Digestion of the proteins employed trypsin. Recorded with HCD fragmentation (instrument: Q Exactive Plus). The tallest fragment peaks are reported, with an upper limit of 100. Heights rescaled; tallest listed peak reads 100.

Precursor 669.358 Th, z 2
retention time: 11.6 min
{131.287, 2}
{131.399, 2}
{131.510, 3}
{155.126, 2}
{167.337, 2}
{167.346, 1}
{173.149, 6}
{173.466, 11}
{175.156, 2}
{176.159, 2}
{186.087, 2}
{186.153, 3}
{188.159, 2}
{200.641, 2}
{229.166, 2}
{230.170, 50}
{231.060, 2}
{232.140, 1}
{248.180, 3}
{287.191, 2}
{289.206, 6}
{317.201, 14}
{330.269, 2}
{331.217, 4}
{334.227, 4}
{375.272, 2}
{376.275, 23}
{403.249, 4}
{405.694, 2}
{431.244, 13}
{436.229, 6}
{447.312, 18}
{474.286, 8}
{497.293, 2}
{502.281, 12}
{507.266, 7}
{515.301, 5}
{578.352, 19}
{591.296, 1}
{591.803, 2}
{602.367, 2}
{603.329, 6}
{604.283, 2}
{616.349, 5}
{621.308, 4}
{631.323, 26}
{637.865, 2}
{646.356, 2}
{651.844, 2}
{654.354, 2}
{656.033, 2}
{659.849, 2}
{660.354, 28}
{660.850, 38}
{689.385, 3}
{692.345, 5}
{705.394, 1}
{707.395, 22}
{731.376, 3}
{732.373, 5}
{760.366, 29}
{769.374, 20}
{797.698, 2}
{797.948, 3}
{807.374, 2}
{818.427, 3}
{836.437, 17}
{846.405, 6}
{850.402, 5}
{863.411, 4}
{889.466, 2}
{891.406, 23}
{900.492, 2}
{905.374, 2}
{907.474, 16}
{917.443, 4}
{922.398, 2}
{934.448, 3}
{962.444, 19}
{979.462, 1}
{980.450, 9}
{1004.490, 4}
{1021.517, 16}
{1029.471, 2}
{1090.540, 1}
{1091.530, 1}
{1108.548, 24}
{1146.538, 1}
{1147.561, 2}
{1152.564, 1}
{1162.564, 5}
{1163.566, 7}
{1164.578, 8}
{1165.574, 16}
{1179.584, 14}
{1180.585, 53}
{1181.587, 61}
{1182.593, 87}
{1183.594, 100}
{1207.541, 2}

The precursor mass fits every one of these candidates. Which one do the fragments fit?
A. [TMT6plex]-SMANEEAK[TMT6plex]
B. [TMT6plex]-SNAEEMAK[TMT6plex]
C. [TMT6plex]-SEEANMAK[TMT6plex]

(B)
The counts of b and y ions that match are 7 for A, 14 for B and 8 for C.

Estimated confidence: firm, 99%
Peak assignments: 376.275 = y1 | 447.312 = y2 | 578.352 = y3 | 707.395 = y4 | 836.437 = y5 | 907.474 = y6 | 1021.517 = y7 | 317.201 = b1 | 431.244 = b2 | 502.281 = b3 | 631.323 = b4 | 760.366 = b5 | 891.406 = b6 | 962.444 = b7 | 689.385 = y4-H2O | 818.427 = y5-H2O | 889.466 = y6-H2O | 1004.490 = y7-NH3 | 289.206 = a1 | 403.249 = a2 | 474.286 = a3 | 603.329 = a4 | 732.373 = a5 | 863.411 = a6 | 934.448 = a7 | 660.354 = precursor-H2O++ | 660.850 = precursor-NH3++ | 230.170 = tag ion